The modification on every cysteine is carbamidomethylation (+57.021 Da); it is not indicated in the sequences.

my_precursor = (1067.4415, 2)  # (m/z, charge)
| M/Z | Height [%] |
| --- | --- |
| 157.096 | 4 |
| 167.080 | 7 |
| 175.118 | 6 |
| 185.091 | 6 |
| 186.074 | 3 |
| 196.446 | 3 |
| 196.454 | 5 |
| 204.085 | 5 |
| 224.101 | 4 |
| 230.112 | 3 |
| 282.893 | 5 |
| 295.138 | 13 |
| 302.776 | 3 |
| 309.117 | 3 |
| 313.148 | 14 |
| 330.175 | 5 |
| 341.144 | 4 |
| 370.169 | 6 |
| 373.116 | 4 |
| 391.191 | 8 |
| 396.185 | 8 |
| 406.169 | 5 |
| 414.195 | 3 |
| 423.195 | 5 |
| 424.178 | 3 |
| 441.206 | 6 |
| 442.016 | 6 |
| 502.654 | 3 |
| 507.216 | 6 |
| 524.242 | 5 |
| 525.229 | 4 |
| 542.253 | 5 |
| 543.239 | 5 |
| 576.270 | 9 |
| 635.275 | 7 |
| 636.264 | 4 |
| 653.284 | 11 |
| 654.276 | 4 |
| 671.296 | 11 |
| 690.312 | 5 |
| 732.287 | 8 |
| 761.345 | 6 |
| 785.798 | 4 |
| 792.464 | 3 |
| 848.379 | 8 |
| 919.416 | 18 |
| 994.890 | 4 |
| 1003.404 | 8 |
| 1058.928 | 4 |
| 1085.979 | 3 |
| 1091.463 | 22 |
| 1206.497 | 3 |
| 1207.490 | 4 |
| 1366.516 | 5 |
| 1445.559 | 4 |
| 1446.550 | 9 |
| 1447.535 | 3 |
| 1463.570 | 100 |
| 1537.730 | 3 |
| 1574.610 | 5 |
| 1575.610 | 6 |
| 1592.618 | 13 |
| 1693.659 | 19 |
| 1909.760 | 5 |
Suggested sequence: AGPSQTEPCDGDASANGQSER
Confidence: high
Mods: only the fixed ones
Monoisotopic mass: 2132.8665 Da
Error: +0.9 ppm
Matched intensity: 79%
Bond coverage: 15 of 20
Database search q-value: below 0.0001
Protein match: ubiquitinyl hydrolase 1 (USP11, A0A671YQR4)
Precursor neutral mass: 2132.868 Da
Residues whose order the peaks leave open: A1-G2, P3-S4, G11-D12, G17-Q18, S19-E20
Assignments:
int. PS-CO	157.096
int. PS-H2O	167.080
y(1)	175.118
int. PS	185.091
int. QT	230.112
b(4)-H2O	295.138
b(4)	313.148
int. GPSQ	370.169
int. PCD	373.116
y(3)	391.191
int. PSQT	414.195
b(5)-H2O	423.195
b(5)-NH3	424.178
b(5)	441.206
b(6)-H2O	524.242
b(6)-NH3	525.229
b(6)	542.253
int. PSQTE	543.239
y(5)	576.270
b(7)-H2O	653.284
b(7)	671.296
y(6)	690.312
y(14) 2+	732.287
y(7)	761.345
y(8)	848.379
y(9)	919.416
y(19)-NH3 2+	994.890
y(19) 2+	1003.404
precursor-NH3 2+	1058.928
y(11)	1091.463
y(12)	1206.497
y(12) iso1	1207.490
y(13)	1366.516
y(14)-H2O	1445.559
y(14)-NH3	1446.550
y(14)	1463.570
y(15)-H2O	1574.610
y(15)-H2O iso1	1575.610
y(15)	1592.618
y(16)	1693.659

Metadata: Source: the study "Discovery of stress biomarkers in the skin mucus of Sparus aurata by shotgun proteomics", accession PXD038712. The sample derives from Sparus aurata. Sample details: material: skin mucus; treatment: hypoxia. Cleaved with trypsin. Acquired on Q Exactive.